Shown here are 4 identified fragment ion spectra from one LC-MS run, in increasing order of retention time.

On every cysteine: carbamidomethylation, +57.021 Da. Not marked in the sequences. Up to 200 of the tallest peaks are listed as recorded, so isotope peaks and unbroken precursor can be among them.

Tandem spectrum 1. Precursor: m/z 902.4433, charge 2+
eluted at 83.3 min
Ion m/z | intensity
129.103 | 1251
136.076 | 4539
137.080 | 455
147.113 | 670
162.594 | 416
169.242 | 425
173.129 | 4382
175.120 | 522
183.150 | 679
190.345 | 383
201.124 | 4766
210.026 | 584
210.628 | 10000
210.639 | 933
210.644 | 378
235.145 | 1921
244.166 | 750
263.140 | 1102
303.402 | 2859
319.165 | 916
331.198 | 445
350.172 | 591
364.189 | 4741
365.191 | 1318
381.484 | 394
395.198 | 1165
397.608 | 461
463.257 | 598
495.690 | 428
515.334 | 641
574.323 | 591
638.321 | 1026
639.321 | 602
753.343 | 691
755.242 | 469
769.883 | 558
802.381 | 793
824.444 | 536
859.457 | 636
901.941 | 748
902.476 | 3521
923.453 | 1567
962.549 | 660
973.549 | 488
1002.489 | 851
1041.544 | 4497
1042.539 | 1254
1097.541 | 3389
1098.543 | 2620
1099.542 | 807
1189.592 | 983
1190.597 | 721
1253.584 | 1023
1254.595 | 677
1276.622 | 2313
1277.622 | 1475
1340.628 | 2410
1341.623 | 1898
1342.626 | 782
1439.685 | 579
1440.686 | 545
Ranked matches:
1. TVYVSGCLGLDKDTM(ox)K picked at isotope +1, 0.99
PTMs: oxidation on M15
Cleavages seen: 9 of 15
Identified fragments:
| m/z | ion |
|---|---|
| 147.113 | y1 +K |
| 395.198 | y3 +TM(ox) |
| 638.321 | y5 +KD |
| 753.343 | y6 +D |
| 923.453 | y8 +GL |
| 1253.584 | y11 +GCL |
| 1340.628 | y12 +S |
| 1439.685 | y13 +V |
| 201.124 | b2 +TV |
| 364.189 | b3 +Y |
| 463.257 | b4 +V |
| 129.103 | y1-H2O |
| 331.198 | y3-CH4SO |
| 574.323 | y5-CH4SO |
| 859.457 | y8-CH4SO |
| 1189.592 | y11-CH4SO |
| 1276.622 | b12-NH3 |
| 173.129 | a2 |
| 901.941 | parent++ |
| 235.145 | internal-VY-CO |
| 263.140 | internal-VY |
| 350.172 | internal-YVS |
| 136.076 | Y immonium |
| 137.080 | Y immonium M+1 |
| 365.191 | b3 M+1 |
| 639.321 | y5 M+1 |
| 1190.597 | y11-CH4SO M+1 |
| 1254.595 | y11 M+1 |
| 1277.622 | b12-NH3 M+1 |
| 1341.623 | y12 M+1 |
| 1342.626 | y12 M+2 |
| 1440.686 | y13 M+1 |

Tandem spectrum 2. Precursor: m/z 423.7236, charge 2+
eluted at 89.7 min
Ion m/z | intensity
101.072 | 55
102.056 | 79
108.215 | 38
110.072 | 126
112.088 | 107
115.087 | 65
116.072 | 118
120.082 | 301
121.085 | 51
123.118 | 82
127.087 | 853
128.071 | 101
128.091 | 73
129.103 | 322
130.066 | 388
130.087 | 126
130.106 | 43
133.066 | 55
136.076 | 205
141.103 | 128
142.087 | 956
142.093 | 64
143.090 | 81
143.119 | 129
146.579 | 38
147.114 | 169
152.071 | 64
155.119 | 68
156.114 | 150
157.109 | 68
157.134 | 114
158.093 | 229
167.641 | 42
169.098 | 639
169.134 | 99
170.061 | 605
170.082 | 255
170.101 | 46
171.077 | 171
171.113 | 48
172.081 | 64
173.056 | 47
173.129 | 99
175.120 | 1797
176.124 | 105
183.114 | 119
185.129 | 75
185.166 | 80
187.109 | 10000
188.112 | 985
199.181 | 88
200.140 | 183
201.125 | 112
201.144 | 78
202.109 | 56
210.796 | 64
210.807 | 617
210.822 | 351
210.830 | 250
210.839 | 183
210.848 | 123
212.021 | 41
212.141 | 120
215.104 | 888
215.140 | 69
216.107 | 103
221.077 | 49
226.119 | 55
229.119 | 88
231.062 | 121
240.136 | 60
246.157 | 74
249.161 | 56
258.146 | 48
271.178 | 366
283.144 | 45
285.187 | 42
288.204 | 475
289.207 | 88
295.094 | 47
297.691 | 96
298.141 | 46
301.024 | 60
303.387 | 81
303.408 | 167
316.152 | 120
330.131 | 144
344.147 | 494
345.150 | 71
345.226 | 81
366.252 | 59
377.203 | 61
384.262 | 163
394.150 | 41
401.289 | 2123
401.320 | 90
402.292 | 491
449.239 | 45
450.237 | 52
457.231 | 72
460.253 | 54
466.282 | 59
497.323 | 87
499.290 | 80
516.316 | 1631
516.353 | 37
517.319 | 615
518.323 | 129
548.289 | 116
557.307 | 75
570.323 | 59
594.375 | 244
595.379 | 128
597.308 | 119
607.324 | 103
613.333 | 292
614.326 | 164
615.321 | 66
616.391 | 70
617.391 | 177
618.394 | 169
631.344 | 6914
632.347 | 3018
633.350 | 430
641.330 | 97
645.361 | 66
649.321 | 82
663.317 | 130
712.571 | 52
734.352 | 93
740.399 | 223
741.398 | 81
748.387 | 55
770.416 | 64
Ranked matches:
1. DVDDLLR picked at isotope +1, 0.99
PTMs: none
Cleavages seen: 5 of 6
Identified fragments:
| m/z | ion |
|---|---|
| 175.120 | y1 +R |
| 288.204 | y2 +L |
| 401.289 | y3 +L |
| 516.316 | y4 +D |
| 631.344 | y5 +D |
| 215.104 | b2 +DV |
| 330.131 | b3 +D |
| 157.109 | y1-H2O |
| 158.093 | y1-NH3 |
| 271.178 | y2-NH3 |
| 384.262 | y3-NH3 |
| 499.290 | y4-NH3 |
| 613.333 | y5-H2O |
| 187.109 | a2 |
| 201.125 | internal-DL-CO |
| 229.119 | internal-DL |
| 231.062 | internal-DD |
| 344.147 | internal-DDL |
| 457.231 | internal-DDLL |
| 112.088 | R-NH3 immonium |
| 176.124 | y1 M+1 |
| 188.112 | a2 M+1 |
| 216.107 | b2 M+1 |
| 289.207 | y2 M+1 |
| 345.150 | internal-DDL M+1 |
| 402.292 | y3 M+1 |
| 517.319 | y4 M+1 |
| 518.323 | y4 M+2 |
| 632.347 | y5 M+1 |
| 633.350 | y5 M+2 |

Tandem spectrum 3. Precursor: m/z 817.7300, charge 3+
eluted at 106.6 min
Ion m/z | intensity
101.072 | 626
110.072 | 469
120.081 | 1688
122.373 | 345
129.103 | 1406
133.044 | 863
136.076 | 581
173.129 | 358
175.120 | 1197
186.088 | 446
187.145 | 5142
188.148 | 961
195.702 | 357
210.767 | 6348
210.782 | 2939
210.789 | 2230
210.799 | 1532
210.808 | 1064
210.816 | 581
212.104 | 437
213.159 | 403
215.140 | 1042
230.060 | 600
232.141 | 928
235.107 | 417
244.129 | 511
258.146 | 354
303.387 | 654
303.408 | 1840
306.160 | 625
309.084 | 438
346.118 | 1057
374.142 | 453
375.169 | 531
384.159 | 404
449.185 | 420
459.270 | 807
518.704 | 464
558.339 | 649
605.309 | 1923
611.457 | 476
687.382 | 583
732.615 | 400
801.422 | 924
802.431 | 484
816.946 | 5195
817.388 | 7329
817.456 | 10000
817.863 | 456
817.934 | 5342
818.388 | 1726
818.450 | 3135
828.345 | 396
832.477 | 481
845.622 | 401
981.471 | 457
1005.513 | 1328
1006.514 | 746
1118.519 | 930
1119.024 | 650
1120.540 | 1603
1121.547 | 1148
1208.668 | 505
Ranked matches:
1. TICNAVDVDKDVDGFNEVNIGR picked at isotope +1, 0.99
PTMs: only the fixed ones
Cleavages seen: 11 of 21
Identified fragments:
| m/z | ion |
|---|---|
| 175.120 | y1 +R |
| 232.141 | y2 +G |
| 459.270 | y4 +NI |
| 558.339 | y5 +V |
| 687.382 | y6 +E |
| 801.422 | y7 +N |
| 1005.513 | y9 +GF |
| 1120.540 | y10 +D |
| 981.471 | y18++ |
| 1118.519 | y20++ +CN |
| 215.140 | b2 +TI |
| 375.169 | b3 +C |
| 187.145 | a2 |
| 346.118 | internal-CNA |
| 120.081 | F immonium |
| 133.044 | C(cam) immonium |
| 188.148 | a2 M+1 |
| 802.431 | y7 M+1 |
| 1006.514 | y9 M+1 |
| 1119.024 | y20++ M+1 |
| 1121.547 | y10 M+1 |

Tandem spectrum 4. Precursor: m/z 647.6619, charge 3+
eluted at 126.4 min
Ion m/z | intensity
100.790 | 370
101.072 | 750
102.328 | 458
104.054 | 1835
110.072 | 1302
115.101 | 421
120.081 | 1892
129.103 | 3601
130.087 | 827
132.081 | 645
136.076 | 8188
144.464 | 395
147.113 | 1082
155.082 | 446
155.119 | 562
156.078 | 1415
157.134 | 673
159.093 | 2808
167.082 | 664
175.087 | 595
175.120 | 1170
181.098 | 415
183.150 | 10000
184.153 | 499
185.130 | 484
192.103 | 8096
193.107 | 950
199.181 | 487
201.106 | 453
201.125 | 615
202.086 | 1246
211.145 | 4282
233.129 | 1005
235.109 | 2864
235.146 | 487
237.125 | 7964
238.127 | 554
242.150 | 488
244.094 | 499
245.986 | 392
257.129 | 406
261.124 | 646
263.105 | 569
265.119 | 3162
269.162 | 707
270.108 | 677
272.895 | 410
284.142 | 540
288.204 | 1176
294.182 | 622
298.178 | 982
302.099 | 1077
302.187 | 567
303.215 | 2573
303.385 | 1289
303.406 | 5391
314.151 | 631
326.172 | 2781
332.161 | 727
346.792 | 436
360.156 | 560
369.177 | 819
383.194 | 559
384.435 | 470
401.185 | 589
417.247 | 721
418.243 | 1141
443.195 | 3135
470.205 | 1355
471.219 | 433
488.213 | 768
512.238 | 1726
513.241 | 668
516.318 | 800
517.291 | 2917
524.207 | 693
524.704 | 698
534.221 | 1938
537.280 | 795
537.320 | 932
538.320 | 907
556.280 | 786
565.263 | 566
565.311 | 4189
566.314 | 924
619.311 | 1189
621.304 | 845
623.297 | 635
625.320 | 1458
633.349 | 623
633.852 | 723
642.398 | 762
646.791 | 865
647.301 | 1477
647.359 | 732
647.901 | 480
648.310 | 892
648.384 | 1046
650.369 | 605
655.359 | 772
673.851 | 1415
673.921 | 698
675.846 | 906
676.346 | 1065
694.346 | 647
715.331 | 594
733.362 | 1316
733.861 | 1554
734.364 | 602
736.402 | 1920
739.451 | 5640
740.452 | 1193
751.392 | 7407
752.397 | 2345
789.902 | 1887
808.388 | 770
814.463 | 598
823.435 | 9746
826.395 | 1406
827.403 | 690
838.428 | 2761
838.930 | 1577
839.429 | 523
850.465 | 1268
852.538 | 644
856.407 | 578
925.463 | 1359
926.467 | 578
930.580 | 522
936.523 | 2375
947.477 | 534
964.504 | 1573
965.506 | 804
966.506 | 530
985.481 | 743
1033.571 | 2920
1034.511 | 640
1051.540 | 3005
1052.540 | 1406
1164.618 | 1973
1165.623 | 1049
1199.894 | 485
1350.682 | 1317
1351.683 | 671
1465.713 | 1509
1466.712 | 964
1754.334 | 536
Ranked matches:
1. YTPLDGELSNVWFDRK picked at isotope +1, 0.99
PTMs: none
Cleavages seen: 13 of 15
Identified fragments:
| m/z | ion |
|---|---|
| 147.113 | y1 +K |
| 303.215 | y2 +R |
| 418.243 | y3 +D |
| 565.311 | y4 +F |
| 751.392 | y5 +W |
| 850.465 | y6 +V |
| 964.504 | y7 +N |
| 1051.540 | y8 +S |
| 1164.618 | y9 +L |
| 1350.682 | y11 +GE |
| 675.846 | y11++ |
| 1465.713 | y12 +D |
| 733.362 | y12++ |
| 789.902 | y13++ +L |
| 838.428 | y14++ +P |
| 265.119 | b2 +YT |
| 129.103 | y1-H2O |
| 130.087 | y1-NH3 |
| 947.477 | y7-NH3 |
| 1034.511 | y8-NH3 |
| 237.125 | a2 |
| 302.099 | internal-DGE |
| 326.172 | internal-PLD |
| 383.194 | internal-PLDG |
| 512.238 | internal-PLDGE |
| 625.320 | internal-PLDGEL |
| 120.081 | F immonium |
| 136.076 | Y immonium |
| 159.093 | W immonium |
| 238.127 | a2 M+1 |
| 513.241 | internal-PLDGE M+1 |
| 566.314 | y4 M+1 |
| 676.346 | y11++ M+1 |
| 733.861 | y12++ M+1 |
| 734.364 | y12++ M+2 |
| 752.397 | y5 M+1 |
| 838.930 | y14++ M+1 |
| 839.429 | y14++ M+2 |
| 965.506 | y7 M+1 |
| 966.506 | y7 M+2 |
| 1052.540 | y8 M+1 |
| 1165.623 | y9 M+1 |
| 1351.683 | y11 M+1 |
| 1466.712 | y12 M+1 |

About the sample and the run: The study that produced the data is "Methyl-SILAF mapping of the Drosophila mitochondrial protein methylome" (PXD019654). Source species: Drosophila melanogaster. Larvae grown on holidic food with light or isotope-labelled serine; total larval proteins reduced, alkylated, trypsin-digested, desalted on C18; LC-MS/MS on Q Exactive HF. The digestion used trypsin. Acquired with HCD fragmentation.